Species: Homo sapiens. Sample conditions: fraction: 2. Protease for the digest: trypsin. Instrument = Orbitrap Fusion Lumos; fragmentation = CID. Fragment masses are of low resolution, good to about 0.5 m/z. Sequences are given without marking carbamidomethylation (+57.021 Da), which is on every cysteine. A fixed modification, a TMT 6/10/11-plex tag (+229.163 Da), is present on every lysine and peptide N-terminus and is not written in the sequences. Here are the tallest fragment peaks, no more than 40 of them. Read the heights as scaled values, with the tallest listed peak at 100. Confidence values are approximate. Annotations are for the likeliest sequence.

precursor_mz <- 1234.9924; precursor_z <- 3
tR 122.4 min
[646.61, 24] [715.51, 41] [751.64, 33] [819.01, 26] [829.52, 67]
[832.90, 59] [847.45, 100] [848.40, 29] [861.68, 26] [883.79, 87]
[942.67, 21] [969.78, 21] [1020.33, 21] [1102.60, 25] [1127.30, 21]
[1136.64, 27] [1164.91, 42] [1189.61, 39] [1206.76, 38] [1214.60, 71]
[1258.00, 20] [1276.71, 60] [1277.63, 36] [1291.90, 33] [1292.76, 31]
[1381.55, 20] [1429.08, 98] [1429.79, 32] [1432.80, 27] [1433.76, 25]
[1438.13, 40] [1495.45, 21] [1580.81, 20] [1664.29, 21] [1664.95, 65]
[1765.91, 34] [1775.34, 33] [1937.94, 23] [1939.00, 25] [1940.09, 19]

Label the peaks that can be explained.
715.51 → y4
829.52 → y6
942.67 → y7
1102.60 → y8
1189.61 → y9
1276.71 → y10
1432.80 → y12
1937.94 → y17
969.78 → y17^2+
1020.33 → y18^2+
1206.76 → y21^2+
1429.08 → y23^2+
847.45 → b5
1291.90 → b7
646.61 → b7^2+
751.64 → b9^2+
1664.95 → b10
832.90 → b10^2+
1765.91 → b11
883.79 → b11^2+
1164.91 → b17^2+
1214.60 → b18^2+
1258.00 → b19^2+
1381.55 → b21^2+
1438.13 → b22^2+
1664.29 → b27^2+
1127.30 → b16-H2O^2+
848.40 → b5 13C
1277.63 → y10 13C
1292.76 → b7 13C
1433.76 → y12 13C
1939.00 → y17 13C

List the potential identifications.
* NFQLDSKPLYTPSSSFGVSSCLGGPLEK, confident, 99%

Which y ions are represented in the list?
y4, y6, y7, y8, y9, y10, y12, y17, y18, y21 and y23.

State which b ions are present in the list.
b5, b7, b9, b10, b11, b17, b18, b19, b21, b22 and b27.

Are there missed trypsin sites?
Zero.